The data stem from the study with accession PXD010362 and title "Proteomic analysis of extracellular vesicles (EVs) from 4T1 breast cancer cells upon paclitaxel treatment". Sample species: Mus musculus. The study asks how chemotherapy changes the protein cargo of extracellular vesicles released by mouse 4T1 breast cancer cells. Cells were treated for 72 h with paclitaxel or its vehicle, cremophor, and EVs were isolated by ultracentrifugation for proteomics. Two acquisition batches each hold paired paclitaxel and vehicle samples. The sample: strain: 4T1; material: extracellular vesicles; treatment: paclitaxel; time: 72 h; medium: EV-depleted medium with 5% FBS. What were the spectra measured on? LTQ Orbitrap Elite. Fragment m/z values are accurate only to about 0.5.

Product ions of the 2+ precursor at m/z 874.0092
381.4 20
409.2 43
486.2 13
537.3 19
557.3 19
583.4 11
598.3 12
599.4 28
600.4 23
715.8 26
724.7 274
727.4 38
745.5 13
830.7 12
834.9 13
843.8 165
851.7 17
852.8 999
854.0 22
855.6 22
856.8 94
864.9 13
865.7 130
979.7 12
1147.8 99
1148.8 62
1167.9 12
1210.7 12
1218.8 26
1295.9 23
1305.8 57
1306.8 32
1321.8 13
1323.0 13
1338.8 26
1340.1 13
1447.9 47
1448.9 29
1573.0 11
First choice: no peptide assigned